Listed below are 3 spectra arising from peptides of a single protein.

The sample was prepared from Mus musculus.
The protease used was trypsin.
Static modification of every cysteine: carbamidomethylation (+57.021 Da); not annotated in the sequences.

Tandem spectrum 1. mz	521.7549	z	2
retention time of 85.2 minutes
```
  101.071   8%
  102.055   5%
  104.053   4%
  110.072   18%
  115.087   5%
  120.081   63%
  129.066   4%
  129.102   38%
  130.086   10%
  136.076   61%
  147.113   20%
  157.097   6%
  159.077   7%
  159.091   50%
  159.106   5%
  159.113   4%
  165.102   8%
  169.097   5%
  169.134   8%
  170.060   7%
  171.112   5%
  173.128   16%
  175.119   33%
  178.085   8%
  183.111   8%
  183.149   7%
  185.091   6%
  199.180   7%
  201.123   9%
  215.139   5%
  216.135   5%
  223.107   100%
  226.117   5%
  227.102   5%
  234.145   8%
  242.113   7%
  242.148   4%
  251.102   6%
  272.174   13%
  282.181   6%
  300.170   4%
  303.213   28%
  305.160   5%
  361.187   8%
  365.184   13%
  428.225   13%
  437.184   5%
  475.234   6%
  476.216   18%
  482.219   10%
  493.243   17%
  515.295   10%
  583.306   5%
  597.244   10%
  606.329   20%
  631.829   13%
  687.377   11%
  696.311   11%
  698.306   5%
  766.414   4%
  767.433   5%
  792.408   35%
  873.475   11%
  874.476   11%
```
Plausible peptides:
* SYWIQMSK | 0.99
Fragment matches:
```
  101.071   8% = immonium Q
  102.055   5% = unknown
  104.053   4% = immonium M
  110.072   18% = unknown
  115.087   5% = unknown
  120.081   63% = unknown
  129.066   4% = unknown
  129.102   38% = y1-H2O
  130.086   10% = y1-NH3
  136.076   61% = immonium Y
  147.113   20% = y1
  157.097   6% = unknown
  159.077   7% = unknown
  159.091   50% = immonium W
  159.106   5% = unknown
  159.113   4% = unknown
  165.102   8% = unknown
  169.097   5% = unknown
  169.134   8% = unknown
  170.060   7% = unknown
  171.112   5% = unknown
  173.128   16% = unknown
  175.119   33% = unknown
  178.085   8% = unknown
  183.111   8% = unknown
  183.149   7% = unknown
  185.091   6% = unknown
  199.180   7% = unknown
  201.123   9% = unknown
  215.139   5% = unknown
  216.135   5% = y2-H2O
  223.107   100% = a2
  226.117   5% = unknown
  227.102   5% = unknown
  234.145   8% = y2
  242.113   7% = unknown
  242.148   4% = int(IQ)
  251.102   6% = b2
  272.174   13% = int(WI-CO)
  282.181   6% = unknown
  300.170   4% = int(WI)
  303.213   28% = unknown
  305.160   5% = unknown
  361.187   8% = unknown
  365.184   13% = y3
  428.225   13% = unknown
  437.184   5% = b3
  475.234   6% = y4-H2O
  476.216   18% = y4-NH3
  482.219   10% = unknown
  493.243   17% = y4
  515.295   10% = unknown
  583.306   5% = unknown
  597.244   10% = unknown
  606.329   20% = y5
  631.829   13% = unknown
  687.377   11% = unknown
  696.311   11% = unknown
  698.306   5% = unknown
  766.414   4% = unknown
  767.433   5% = unknown
  792.408   35% = y6
  873.475   11% = unknown
  874.476   11% = unknown
```

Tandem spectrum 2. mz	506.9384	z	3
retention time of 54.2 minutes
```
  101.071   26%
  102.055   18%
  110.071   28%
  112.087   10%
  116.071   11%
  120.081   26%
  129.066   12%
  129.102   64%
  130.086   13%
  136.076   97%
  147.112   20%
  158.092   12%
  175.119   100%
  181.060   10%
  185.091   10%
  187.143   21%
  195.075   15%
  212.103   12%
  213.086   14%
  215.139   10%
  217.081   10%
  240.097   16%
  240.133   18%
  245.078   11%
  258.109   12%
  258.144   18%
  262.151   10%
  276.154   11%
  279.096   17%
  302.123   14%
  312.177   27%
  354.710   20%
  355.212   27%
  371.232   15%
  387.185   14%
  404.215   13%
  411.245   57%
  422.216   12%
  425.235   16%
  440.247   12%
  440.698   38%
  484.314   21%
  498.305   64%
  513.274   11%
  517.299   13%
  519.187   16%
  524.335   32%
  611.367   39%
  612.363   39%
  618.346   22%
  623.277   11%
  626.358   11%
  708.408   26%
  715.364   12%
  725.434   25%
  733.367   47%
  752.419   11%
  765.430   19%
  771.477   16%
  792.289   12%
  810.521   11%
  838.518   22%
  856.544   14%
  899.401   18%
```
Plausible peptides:
* KELISSQDTLQEK | 0.99
Fragment matches:
```
  101.071   26% = immonium Q
  102.055   18% = immonium E
  110.071   28% = unknown
  112.087   10% = unknown
  116.071   11% = unknown
  120.081   26% = unknown
  129.066   12% = unknown
  129.102   64% = y1-H2O
  130.086   13% = y1-NH3
  136.076   97% = unknown
  147.112   20% = y1
  158.092   12% = unknown
  175.119   100% = unknown
  181.060   10% = unknown
  185.091   10% = unknown
  187.143   21% = unknown
  195.075   15% = unknown
  212.103   12% = unknown
  213.086   14% = unknown
  215.139   10% = unknown
  217.081   10% = unknown
  240.097   16% = unknown
  240.133   18% = b2-H2O
  245.078   11% = unknown
  258.109   12% = unknown
  258.144   18% = b2
  262.151   10% = unknown
  276.154   11% = y2
  279.096   17% = unknown
  302.123   14% = unknown
  312.177   27% = unknown
  354.710   20% = unknown
  355.212   27% = unknown
  371.232   15% = b3
  387.185   14% = y3-NH3
  404.215   13% = y3
  411.245   57% = unknown
  422.216   12% = y7-H2O++
  425.235   16% = unknown
  440.247   12% = unknown
  440.698   38% = unknown
  484.314   21% = b4
  498.305   64% = unknown
  513.274   11% = unknown
  517.299   13% = y4
  519.187   16% = unknown
  524.335   32% = unknown
  611.367   39% = unknown
  612.363   39% = unknown
  618.346   22% = y5
  623.277   11% = unknown
  626.358   11% = unknown
  708.408   26% = unknown
  715.364   12% = y6-H2O
  725.434   25% = unknown
  733.367   47% = y6
  752.419   11% = unknown
  765.430   19% = unknown
  771.477   16% = unknown
  792.289   12% = unknown
  810.521   11% = unknown
  838.518   22% = unknown
  856.544   14% = unknown
  899.401   18% = unknown
```

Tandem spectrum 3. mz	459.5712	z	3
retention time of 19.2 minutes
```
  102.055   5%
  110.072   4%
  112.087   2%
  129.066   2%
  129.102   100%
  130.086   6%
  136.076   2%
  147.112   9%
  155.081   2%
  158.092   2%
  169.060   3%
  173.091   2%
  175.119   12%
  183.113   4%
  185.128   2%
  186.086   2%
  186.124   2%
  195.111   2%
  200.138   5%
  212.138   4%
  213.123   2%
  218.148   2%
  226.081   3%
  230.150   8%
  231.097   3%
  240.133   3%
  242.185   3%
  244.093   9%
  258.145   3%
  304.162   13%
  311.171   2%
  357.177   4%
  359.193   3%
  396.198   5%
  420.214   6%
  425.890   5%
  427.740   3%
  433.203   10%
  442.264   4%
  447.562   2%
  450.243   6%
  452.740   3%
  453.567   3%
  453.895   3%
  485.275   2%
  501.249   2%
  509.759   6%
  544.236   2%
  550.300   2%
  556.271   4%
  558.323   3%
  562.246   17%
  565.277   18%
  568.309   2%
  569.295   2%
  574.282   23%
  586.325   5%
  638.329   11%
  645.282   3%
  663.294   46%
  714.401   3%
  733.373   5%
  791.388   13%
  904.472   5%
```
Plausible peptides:
* TKENLKTEEER | 0.99
Fragment matches:
```
  102.055   5% = immonium E
  110.072   4% = unknown
  112.087   2% = immonium R-NH3
  129.066   2% = unknown
  129.102   100% = unknown
  130.086   6% = unknown
  136.076   2% = unknown
  147.112   9% = unknown
  155.081   2% = unknown
  158.092   2% = y1-NH3
  169.060   3% = unknown
  173.091   2% = unknown
  175.119   12% = y1
  183.113   4% = unknown
  185.128   2% = unknown
  186.086   2% = unknown
  186.124   2% = unknown
  195.111   2% = unknown
  200.138   5% = unknown
  212.138   4% = b2-H2O
  213.123   2% = b2-NH3
  218.148   2% = unknown
  226.081   3% = int(EN-H2O)
  230.150   8% = b2
  231.097   3% = int(TE)
  240.133   3% = int(KE-H2O)
  242.185   3% = int(LK)
  244.093   9% = int(EN)
  258.145   3% = int(KE)
  304.162   13% = y2
  311.171   2% = unknown
  357.177   4% = int(ENL)
  359.193   3% = b3
  396.198   5% = y6++
  420.214   6% = unknown
  425.890   5% = y10+++
  427.740   3% = unknown
  433.203   10% = y3
  442.264   4% = unknown
  447.562   2% = unknown
  450.243   6% = unknown
  452.740   3% = y7++
  453.567   3% = prec-H2O+++
  453.895   3% = prec-NH3+++
  485.275   2% = unknown
  501.249   2% = y8-NH3++
  509.759   6% = y8++
  544.236   2% = y4-H2O
  550.300   2% = unknown
  556.271   4% = unknown
  558.323   3% = a5
  562.246   17% = y4
  565.277   18% = y9-H2O++
  568.309   2% = b5-H2O
  569.295   2% = b5-NH3
  574.282   23% = y9++
  586.325   5% = b5
  638.329   11% = y10++
  645.282   3% = y5-H2O
  663.294   46% = y5
  714.401   3% = unknown
  733.373   5% = unknown
  791.388   13% = y6
  904.472   5% = y7
```

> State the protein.
B-cell differentiation antigen CD72 (Cd72, P21855).

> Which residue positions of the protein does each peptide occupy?
KELISSQDTLQEK (162-174), TKENLKTEEER (195-205), SYWIQMSK (295-302).

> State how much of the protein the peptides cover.
Covered residues: 32/354 (9%).